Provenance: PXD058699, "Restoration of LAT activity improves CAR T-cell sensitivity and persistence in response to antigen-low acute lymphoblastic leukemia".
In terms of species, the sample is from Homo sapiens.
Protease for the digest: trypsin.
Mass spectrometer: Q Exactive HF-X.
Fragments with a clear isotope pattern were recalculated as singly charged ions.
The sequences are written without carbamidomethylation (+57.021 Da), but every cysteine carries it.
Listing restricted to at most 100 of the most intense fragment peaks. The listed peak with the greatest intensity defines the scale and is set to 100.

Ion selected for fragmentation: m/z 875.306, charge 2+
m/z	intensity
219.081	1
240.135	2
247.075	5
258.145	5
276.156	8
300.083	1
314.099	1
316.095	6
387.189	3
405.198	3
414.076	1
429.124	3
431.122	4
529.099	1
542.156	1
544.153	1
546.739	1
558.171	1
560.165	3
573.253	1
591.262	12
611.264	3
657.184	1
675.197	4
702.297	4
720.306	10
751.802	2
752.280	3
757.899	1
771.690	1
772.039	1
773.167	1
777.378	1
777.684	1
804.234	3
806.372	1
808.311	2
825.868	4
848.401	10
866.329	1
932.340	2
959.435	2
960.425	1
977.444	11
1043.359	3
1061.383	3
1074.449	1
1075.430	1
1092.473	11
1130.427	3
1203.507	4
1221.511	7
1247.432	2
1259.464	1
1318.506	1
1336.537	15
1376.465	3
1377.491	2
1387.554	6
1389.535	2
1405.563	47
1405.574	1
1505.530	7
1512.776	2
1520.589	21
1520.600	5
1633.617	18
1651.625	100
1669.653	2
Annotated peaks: a2 = 219.081, b2 = 247.075, y2-H2O = 258.145, y2 = 276.156, b3-H3PO4 = 316.095, y3-H2O = 387.189, y3 = 405.198, b3 = 414.076, b4-H3PO4 = 431.122, b4 = 529.099, y9++ = 546.739, b5-H3PO4 = 560.165, y5-H2O = 573.253, y5 = 591.262, y10++ = 611.264, b6-H3PO4 = 675.197, y6-H2O = 702.297, y6 = 720.306, y12++ = 752.280, b6 = 773.167, b7-H3PO4 = 804.234, y7 = 848.401, b8-H3PO4 = 932.340, y8-H2O = 959.435, y8-NH3 = 960.425, y8 = 977.444, b9-H3PO4 = 1061.383, y9-H2O = 1074.449, y9 = 1092.473, y10-H2O = 1203.507, y10 = 1221.511, b11-H3PO4 = 1247.432, y11 = 1336.537, b12-H3PO4 = 1376.465, y12-H3PO4 = 1405.563, b13-H3PO4 = 1505.530, y13-H3PO4 = 1520.589
Call: MDS(ph)DEDEKEGEEEK - 0.99
Modified residues: phosphorylation on S3
Chemical formula: C64H101N16O37PS
Source protein: Protein IWS1 homolog (IWS1, Q96ST2)
Residues: 375-388